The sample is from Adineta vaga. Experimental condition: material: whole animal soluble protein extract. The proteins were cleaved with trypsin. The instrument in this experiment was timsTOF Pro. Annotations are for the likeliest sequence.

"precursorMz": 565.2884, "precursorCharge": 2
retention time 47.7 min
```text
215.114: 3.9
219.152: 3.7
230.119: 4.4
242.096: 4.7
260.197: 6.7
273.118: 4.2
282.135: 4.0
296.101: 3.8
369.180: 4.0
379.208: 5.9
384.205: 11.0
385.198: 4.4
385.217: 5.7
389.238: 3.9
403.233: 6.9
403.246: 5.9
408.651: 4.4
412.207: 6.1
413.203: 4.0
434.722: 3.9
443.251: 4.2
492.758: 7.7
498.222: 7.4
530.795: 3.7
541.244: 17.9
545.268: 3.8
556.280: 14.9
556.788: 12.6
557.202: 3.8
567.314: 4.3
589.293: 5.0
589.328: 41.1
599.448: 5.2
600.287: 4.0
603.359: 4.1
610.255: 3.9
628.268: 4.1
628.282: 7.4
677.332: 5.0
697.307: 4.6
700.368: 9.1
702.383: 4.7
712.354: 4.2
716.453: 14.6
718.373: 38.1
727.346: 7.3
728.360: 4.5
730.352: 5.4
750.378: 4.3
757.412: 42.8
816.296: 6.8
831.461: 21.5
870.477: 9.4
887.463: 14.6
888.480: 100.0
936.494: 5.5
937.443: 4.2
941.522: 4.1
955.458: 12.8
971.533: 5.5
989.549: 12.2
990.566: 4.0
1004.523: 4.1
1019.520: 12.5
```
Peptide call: none found
Neutral mass: 1128.562 Da